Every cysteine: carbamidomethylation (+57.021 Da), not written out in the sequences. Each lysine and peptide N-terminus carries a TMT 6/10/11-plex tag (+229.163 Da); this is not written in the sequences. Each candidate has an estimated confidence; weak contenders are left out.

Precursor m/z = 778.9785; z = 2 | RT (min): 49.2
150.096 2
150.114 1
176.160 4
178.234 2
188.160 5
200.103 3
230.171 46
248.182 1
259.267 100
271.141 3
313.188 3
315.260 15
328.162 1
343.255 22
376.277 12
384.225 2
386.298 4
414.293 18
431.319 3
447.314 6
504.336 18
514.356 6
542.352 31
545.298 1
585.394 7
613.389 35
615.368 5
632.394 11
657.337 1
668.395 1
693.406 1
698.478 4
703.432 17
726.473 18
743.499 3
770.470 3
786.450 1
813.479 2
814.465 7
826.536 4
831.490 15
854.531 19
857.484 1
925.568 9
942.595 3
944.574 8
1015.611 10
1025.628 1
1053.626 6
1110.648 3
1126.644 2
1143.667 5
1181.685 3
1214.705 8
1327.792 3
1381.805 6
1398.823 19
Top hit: LAQAIQAQGAK (99%)
Modifications: only the fixed ones; Formula: C63[13C]8H123N17[15N]2O19; Monoisotopic mass: 1555.9452 Da; Precursor error: -1.7 ppm; Share of listed intensity explained: 71%; Bond coverage: 10 of 10; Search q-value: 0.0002; Protein: Probable NADH-dependent flavin oxidoreductase YqiG (yqiG, P54524); Location: 90-100; Residues whose order the peaks leave open: none
Assigned peaks: 200.103 [internal AQ], 230.171 [whole tag], 271.141 [internal AQA], 313.188 [internal QAI], 315.260 [a1], 328.162 [internal QAQ], 343.255 [b1], 376.277 [y1], 384.225 [internal AQAI], 386.298 [a2], 414.293 [b2], 447.314 [y2], 504.336 [y3], 514.356 [a3], 542.352 [b3], 585.394 [a4], 613.389 [b4], 615.368 [y4-NH3], 632.394 [y4], 698.478 [a5], 703.432 [y5], 726.473 [b5], 770.470 [precursor-NH3²⁺], 814.465 [y6-NH3], 826.536 [a6], 831.490 [y6], 854.531 [b6], 925.568 [b7], 944.574 [y7], 1015.611 [y8], 1025.628 [a8], 1053.626 [b8], 1110.648 [b9], 1126.644 [y9-NH3], 1143.667 [y9], 1181.685 [b10], 1214.705 [y10]

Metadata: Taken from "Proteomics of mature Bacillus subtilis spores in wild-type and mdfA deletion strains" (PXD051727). Source organism: Bacillus subtilis PY79. Sample conditions: strain: PY79; material: mature spores; extract: high pH reversed-phase peptide fraction; fraction: 7. Proteins were digested with trypsin. The instrument was Orbitrap Fusion.